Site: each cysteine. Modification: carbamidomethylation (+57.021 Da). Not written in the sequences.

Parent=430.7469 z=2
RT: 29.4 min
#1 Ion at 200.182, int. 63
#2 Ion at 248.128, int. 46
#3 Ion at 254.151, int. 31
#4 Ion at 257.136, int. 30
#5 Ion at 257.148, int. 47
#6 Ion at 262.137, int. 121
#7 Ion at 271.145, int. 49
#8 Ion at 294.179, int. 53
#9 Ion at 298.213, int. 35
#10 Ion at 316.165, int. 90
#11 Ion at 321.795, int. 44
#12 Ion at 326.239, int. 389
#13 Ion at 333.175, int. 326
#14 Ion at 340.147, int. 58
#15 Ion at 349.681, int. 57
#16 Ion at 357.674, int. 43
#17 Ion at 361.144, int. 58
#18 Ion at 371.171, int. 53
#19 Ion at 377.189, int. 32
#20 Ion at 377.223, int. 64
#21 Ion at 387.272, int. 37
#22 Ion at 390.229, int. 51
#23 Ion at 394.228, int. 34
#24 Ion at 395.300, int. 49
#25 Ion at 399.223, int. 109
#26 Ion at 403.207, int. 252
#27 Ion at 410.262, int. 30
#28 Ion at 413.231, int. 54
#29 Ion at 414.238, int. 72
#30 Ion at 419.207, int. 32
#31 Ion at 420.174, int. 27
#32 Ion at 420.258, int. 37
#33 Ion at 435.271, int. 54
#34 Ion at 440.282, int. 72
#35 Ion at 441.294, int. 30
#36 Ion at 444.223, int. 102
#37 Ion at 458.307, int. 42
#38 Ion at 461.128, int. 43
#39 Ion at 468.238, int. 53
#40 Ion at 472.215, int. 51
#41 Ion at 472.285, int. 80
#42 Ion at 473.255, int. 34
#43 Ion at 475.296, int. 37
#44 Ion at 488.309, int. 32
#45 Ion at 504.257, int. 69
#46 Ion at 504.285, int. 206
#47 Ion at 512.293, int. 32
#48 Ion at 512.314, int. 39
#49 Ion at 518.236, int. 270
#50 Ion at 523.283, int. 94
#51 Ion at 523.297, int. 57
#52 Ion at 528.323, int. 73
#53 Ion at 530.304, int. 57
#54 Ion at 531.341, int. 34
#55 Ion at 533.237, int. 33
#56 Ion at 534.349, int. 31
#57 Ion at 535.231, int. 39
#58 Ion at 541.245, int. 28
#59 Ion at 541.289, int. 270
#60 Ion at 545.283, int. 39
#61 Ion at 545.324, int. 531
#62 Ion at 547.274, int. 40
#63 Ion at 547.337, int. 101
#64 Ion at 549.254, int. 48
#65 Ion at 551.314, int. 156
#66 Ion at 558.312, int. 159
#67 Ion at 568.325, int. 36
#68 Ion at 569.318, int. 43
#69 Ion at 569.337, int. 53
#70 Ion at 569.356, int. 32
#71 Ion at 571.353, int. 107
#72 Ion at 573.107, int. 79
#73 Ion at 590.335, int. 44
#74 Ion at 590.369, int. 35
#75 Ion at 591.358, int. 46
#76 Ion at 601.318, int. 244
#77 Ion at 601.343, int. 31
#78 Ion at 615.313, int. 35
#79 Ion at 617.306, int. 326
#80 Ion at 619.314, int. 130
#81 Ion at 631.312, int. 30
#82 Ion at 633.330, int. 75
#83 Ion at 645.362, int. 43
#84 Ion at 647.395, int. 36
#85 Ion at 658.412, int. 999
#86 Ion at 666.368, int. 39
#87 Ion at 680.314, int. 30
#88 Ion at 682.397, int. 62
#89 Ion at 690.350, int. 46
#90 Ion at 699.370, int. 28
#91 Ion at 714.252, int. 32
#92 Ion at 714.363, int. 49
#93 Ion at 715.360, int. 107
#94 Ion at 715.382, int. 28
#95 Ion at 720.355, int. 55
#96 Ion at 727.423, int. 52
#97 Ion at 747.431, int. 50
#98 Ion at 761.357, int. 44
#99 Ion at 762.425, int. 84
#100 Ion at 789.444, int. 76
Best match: AMLLVADK
How sure: 0.95
PTMs: none
Calculated mass: 859.4837 Da
Explained intensity: 32%
Bond coverage: 5 of 7
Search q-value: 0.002
Neutral mass: 859.479 Da
Cleavage: one end was not made by the enzyme
Residues whose order the peaks leave open: L4-V5, D7-K8
Peaks accounted for: y2 = 262.137, b3 = 316.165, internal LLV = 326.239, y3 = 333.175, internal LVAD = 399.223, y4-H2O = 414.238, b5 = 528.323, y5 = 545.324, y6 = 658.412, y7 = 789.444

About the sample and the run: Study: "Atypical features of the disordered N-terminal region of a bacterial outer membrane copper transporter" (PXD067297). The material is from Caulobacter vibrioides NA1000. Experimental condition: strain: NA1000; medium: PYE. The proteins underwent trypsin digestion. The mass spectrometer was timsTOF Pro.